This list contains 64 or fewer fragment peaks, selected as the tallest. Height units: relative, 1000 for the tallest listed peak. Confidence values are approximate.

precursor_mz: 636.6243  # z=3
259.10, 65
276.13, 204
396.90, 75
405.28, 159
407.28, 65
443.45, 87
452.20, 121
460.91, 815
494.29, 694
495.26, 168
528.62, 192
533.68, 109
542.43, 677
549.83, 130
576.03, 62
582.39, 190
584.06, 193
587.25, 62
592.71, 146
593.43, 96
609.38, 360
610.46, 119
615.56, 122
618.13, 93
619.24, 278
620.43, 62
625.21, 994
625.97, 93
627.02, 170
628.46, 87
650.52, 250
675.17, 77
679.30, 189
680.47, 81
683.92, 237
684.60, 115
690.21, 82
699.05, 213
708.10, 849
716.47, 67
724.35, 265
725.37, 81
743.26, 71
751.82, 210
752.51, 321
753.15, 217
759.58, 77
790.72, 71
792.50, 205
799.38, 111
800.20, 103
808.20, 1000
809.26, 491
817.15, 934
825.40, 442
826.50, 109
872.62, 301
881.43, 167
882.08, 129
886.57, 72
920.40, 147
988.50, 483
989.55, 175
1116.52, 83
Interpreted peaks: 259.10 b2-NH3 | 276.13 b2 | 396.90 b6++ | 405.28 b3 | 407.28 y3 | 460.91 b7++ | 494.29 y4 | 495.26 y4 13C | 542.43 b8++ | 549.83 y9-H2O++ | 584.06 b9-H2O++ | 592.71 b9++ | 609.38 y5 | 610.46 y5 13C | 615.56 y10++ | 650.52 b10++ | 679.30 b5 | 680.47 b5 13C | 683.92 y11++ | 699.05 b11-H2O++ | 708.10 b11++ | 724.35 y6 | 725.37 y6 13C | 752.51 y12++ | 792.50 b6 | 817.15 y13++ | 825.40 y7 | 826.50 y7 13C | 920.40 b7 | 988.50 y8 | 989.55 y8 13C | 1116.52 y9
Sequence: FQEHHLQYTDDSPYK 99%
Elemental formula: C86H118N22O28
Calculated monoisotopic mass: 1906.8486 Da
Precursor mass error: +1.3 ppm
Bond coverage: 11 of 14
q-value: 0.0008

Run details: This sample is of Magallana gigas origin. Recorded for this sample: material: gill mitochondria. Protein digestion was performed with trypsin. The technique used to fragment the peptides was CID. Fragments were measured at unit resolution, so match them within 0.5 m/z.